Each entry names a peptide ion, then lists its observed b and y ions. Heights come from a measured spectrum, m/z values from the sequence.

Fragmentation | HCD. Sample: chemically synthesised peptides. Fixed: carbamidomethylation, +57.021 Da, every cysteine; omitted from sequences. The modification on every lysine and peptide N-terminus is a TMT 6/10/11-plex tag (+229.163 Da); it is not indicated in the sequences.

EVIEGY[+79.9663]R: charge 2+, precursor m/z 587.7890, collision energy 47
  175.12  64 <y1>
  359.21  100 <b1>
  418.15  6 <y2>
  458.28  75 <b2>
  475.17  46 <y3>
  571.37  28 <b3>
  604.21  4 <y4>
  700.41  14 <b4>
  717.30  9 <y5>
  757.43  10 <b5>
  816.37  11 <y6>

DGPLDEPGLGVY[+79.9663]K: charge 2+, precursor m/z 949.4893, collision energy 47
  345.20  100 <b1>
  376.28  56 <y1>
  402.22  46 <b2>
  499.27  19 <b3>
  612.36  15 <b4>
  619.31  16 <y2>
  727.38  92 <b5>
  775.40  16 <y4>
  856.42  15 <b6>
  888.48  6 <y5>
  1010.50  7 <b8>
  1042.55  6 <y7>

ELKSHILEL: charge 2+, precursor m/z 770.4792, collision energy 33
  359.21  7 <b1>
  458.80  4 <b4++>
  472.30  2 <b2>
  527.33  100 <b5++>
  583.87  89 <b6++>
  624.37  2 <y5>
  640.41  69 <b7++>
  704.93  80 <b8++>
  711.40  2 <y6>
  829.55  4 <b3>
  916.59  3 <b4>
  1053.65  3 <b5>
  1068.66  2 <y7>
  1181.75  2 <y8>

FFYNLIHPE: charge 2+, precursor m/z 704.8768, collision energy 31
  245.11  49 <y2>
  377.24  3 <b1>
  382.17  14 <y3>
  524.31  4 <b2>
  582.82  20 <b7++>
  631.35  2 <b8++>
  687.37  6 <b3>
  801.41  41 <b4>
  914.50  78 <b5>
  1027.58  100 <b6>
  1032.51  1 <y8>
  1164.64  18 <b7>

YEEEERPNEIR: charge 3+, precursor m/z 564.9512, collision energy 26
  288.20  50 <y2>
  457.25  67 <y7++>
  703.33  100 <b9++>
  759.87  17 <b10++>
  780.36  33 <b4>

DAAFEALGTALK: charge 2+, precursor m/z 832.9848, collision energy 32
  345.20  64 <b1>
  376.28  93 <y1>
  416.23  52 <b2>
  487.27  85 <b3>
  489.36  45 <y2>
  560.40  39 <y3>
  634.34  53 <b4>
  661.44  26 <y4>
  718.47  100 <y5>
  763.38  90 <b5>
  831.55  50 <y6>
  834.42  80 <b6>
  902.59  58 <y7>
  947.50  58 <b7>
  1004.53  22 <b8>
  1031.63  36 <y8>
  1105.57  19 <b9>
  1176.61  18 <b10>
  1178.70  31 <y9>
  1249.74  18 <y10>
  1289.69  19 <b11>
  1320.77  19 <y11>

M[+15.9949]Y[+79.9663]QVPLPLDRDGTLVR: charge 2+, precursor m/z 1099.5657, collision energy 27
  175.12  27 <y1>
  274.19  6 <y2>
  377.21  4 <b1>
  387.27  5 <y3>
  545.34  100 <y5>
  660.37  10 <y6>
  748.29  5 <b3>
  816.47  46 <y7>
  847.36  21 <b4>
  1012.51  6 <b15++>
  1057.50  14 <b6>
  1141.63  13 <y10>
  1351.77  17 <y12>
  1382.66  22 <b9>
  1538.76  4 <b10>
  1653.79  25 <b11>

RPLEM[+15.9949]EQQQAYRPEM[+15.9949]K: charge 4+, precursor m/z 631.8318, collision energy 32
  363.23  100 <b4++>
  375.21  50 <y4++>
  565.30  50 <b7++>
  570.31  50 <y7++>
  592.64  100 <b12+++>
  629.33  50 <b8++>
  634.34  50 <y8++>
  668.01  50 <b14+++>
  693.36  50 <b9++>
  698.37  100 <y9++>
  728.87  50 <b10++>
  749.41  50 <y4>
  762.40  50 <y10++>

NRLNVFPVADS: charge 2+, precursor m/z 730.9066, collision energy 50
  106.05  24 <y1>
  221.08  29 <y2>
  344.21  67 <b1>
  413.76  47 <b5++>
  487.29  29 <b6++>
  500.31  42 <b2>
  535.82  13 <b7++>
  613.40  16 <b3>
  727.44  100 <b4>
  826.51  27 <b5>
  973.58  9 <b6>

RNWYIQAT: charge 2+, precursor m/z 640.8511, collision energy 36
  120.07  20 <y1>
  191.10  7 <y2>
  386.27  7 <b1>
  425.23  64 <b4++>
  481.77  34 <b5++>
  500.31  7 <b2>
  545.80  100 <b6++>
  581.32  18 <b7++>
  686.39  14 <b3>
  849.46  48 <b4>
  962.54  36 <b5>
  1090.60  14 <b6>

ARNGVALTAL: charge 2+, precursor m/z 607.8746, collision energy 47
  132.10  52 <y1>
  203.14  23 <y2>
  301.21  19 <b1>
  364.22  56 <b5++>
  399.74  100 <b6++>
  456.28  29 <b7++>
  457.31  14 <b2>
  542.33  10 <b9++>
  628.37  17 <b4>
  727.44  47 <b5>
  798.48  51 <b6>

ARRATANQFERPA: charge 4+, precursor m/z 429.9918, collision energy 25
  324.20  12 <b7+++>
  343.21  12 <y3>
  366.88  100 <b8+++>
  415.91  25 <b9+++>
  472.25  62 <y4>
  485.79  38 <b7++>
  549.82  38 <b8++>
  619.32  38 <y5>